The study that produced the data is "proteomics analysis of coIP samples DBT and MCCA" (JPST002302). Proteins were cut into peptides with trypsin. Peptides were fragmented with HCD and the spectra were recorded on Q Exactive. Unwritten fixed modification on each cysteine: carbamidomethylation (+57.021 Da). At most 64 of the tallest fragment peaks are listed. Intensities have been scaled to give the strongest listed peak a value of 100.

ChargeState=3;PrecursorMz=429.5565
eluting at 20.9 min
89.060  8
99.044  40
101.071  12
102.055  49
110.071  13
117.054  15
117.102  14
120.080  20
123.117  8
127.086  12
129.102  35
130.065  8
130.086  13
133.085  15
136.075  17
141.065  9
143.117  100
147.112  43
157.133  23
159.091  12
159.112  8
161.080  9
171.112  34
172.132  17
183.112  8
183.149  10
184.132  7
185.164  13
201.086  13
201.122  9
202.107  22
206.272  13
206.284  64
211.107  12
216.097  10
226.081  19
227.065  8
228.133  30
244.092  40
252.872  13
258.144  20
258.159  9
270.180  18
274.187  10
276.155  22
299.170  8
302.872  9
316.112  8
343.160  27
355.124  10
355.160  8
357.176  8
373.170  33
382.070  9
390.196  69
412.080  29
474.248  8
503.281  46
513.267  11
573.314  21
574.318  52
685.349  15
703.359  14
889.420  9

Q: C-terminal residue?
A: Lysine, written K.

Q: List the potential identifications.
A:
1. GLVQDAEAINEK (prob. 0.99)

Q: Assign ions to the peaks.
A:
a2 143.117
y3 390.196
y5 574.318
imm. E 102.055
y4 503.281
y1 147.112
y1-H2O 129.102
b2 171.112
y3-NH3 373.170
internal VQD 343.160
y2 276.155
y2-H2O 258.144
b3 270.180
y6-H2O 685.349
y6 703.359
y1-NH3 130.086
imm. Q 101.071
b5 513.267
y8 889.420
internal DAE 316.112
internal INE 357.176
internal AIN 299.170

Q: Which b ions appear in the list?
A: b2, b3 and b5.

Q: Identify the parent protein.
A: Laminin subunit alpha-2 (Lama2, Q60675), residues 1680 to 1691.